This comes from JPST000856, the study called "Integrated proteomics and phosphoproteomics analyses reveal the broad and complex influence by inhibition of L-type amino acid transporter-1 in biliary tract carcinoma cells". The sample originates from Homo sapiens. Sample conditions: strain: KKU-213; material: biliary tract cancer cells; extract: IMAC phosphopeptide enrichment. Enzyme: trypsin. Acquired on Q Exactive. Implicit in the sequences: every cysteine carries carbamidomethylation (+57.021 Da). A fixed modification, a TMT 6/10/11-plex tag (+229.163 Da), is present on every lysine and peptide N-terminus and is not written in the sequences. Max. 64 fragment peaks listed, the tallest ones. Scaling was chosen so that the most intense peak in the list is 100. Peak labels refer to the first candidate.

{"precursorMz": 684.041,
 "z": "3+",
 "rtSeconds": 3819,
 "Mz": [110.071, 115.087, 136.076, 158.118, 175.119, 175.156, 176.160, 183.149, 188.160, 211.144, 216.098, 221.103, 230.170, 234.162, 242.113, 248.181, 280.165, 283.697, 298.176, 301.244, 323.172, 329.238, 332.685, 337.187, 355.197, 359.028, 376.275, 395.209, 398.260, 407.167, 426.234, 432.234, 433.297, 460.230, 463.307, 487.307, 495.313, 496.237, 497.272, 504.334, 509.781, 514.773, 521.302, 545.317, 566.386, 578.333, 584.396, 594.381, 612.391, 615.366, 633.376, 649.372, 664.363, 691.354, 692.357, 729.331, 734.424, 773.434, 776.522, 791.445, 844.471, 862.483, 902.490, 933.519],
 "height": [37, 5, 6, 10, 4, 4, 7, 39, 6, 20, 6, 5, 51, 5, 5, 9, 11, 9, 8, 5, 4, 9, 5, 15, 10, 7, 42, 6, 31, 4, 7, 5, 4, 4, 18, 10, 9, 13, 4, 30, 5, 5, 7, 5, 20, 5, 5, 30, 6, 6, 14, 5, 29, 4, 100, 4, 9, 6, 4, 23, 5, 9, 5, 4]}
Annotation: 183.149 is int. PL-CO, 211.144 is int. PL, 216.098 is int. SGA, 230.170 is whole tag, 280.165 is int. PLS-H2O, 298.176 is int. PLS, 301.244 is a1, 329.238 is b1, 355.197 is int. PLSG, 376.275 is y1, 398.260 is b2-H3PO4, 426.234 is int. PLSGA, 487.307 is y2-NH3, 495.313 is b3-H3PO4, 496.237 is b2, 497.272 is int. PLSGAA, 504.334 is y2, 594.381 is b4-H3PO4, 615.366 is y3-H2O, 633.376 is y3, 664.363 is a4, 692.357 is b4, 734.424 is y4, 773.434 is y5-H2O, 791.445 is y5, 844.471 is y6-H2O, 862.483 is y6, 902.490 is b6, 933.519 is y7
Shortlist:
- VS[Phospho]PVPLSGAAAGTEQK	99%
Elemental formula: C81[13C]8H151N20[15N]2O30P
Calculated mass: 2049.0913 Da
Backbone bonds with an ion: 11 of 15
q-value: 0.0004
Protein match: Zinc finger protein 462 (ZNF462, Q96JM2)
Position in protein: 2171-2186
Species: Homo sapiens
Precursor neutral mass: 2049.101 Da
Residues whose order the peaks leave open: P3-V4, P5-L6, S7-A9